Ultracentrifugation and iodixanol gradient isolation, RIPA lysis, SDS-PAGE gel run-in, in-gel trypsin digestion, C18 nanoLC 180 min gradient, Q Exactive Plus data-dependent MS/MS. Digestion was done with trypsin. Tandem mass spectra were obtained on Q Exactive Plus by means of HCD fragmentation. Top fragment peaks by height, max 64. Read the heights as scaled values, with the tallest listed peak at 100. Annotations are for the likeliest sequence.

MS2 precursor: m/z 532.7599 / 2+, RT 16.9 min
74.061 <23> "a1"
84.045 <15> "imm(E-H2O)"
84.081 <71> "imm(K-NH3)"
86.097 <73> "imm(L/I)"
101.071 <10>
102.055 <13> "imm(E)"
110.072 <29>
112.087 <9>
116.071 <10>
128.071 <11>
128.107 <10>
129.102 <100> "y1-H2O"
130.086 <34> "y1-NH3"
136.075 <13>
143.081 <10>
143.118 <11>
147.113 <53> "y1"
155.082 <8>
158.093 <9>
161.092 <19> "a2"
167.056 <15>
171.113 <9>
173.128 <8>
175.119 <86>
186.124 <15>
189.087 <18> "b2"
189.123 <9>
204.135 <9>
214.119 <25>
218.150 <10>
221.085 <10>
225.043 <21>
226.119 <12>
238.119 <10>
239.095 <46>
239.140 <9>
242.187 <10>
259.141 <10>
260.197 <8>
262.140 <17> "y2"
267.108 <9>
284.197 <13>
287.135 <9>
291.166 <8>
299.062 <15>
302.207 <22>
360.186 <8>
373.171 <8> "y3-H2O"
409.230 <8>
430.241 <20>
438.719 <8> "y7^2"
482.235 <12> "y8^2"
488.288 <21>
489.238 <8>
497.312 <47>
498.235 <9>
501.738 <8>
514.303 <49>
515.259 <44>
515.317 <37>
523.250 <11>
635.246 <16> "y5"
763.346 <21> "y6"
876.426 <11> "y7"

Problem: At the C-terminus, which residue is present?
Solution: The residue is lysine (K).

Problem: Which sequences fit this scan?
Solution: TSLKEDEDK (0.99)